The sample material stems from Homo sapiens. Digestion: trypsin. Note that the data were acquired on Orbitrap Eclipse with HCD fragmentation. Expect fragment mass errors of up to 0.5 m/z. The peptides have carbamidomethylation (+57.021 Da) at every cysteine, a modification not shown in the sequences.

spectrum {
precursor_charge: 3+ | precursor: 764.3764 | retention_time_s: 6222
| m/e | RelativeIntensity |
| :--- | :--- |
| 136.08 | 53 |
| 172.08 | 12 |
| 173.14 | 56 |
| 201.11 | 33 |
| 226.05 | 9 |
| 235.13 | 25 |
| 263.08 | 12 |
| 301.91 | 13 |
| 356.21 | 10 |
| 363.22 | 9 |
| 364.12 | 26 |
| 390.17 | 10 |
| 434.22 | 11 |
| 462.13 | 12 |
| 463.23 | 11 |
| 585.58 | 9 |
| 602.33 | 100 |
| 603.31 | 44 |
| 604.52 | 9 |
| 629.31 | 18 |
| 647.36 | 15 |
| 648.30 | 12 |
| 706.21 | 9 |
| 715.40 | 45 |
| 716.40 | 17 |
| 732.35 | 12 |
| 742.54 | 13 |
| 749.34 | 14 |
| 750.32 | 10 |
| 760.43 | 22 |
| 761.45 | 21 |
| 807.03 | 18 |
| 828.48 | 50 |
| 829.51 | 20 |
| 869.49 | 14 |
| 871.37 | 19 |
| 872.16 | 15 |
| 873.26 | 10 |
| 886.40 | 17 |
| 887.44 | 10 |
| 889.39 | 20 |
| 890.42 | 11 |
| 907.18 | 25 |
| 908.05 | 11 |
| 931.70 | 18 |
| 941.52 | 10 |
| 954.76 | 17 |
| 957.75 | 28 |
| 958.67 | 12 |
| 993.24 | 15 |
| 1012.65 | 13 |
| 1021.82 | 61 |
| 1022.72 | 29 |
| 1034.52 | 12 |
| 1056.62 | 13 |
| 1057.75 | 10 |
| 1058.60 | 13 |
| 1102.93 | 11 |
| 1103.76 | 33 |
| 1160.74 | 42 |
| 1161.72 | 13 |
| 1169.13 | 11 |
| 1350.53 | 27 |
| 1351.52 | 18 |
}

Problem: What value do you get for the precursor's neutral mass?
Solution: A neutral mass of 2290.107 Da follows from (m/z − 1.00728) × 3.

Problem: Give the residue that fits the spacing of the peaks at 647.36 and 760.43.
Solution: gap=113.07; residue=leucine or isoleucine (L/I); residue mass=113.08

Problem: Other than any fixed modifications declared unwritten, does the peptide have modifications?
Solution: Nope.

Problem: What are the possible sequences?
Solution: PYEGSILEADCDILIPAASEK
Probability correct: 0.99

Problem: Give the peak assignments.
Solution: 363.22 is y3 +SEK, 434.22 is y4 +A, 602.33 is y6 +PA, 301.91 is y6(2+), 715.40 is y7 +I, 828.48 is y8 +L, 941.52 is y9 +I, 1056.62 is y10 +D, 390.17 is b3 +PYE, 647.36 is b6 +GSI, 760.43 is b7 +L, 889.39 is b8 +E, 1350.53 is b12, 629.31 is b6-H2O, 871.37 is b8-H2O, 732.35 is b13(2+) or a7, 136.08 is immonium Y, 603.31 is y6 13C, 716.40 is y7 13C, 829.51 is y8 13C, 890.42 is b8 13C, 1057.75 is y10 13C, 1351.52 is b12 13C

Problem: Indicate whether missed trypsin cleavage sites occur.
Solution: No, none.

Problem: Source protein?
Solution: Glutamate dehydrogenase 1, mitochondrial (GLUD1, P00367), residues 366 to 386.

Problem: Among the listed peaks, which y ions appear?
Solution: y3, y4, y6, y7, y8, y9 and y10.

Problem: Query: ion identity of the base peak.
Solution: The peak at m/z 602.33 comes from y6, that is, the last 6 residues (PAASEK), charge 1+.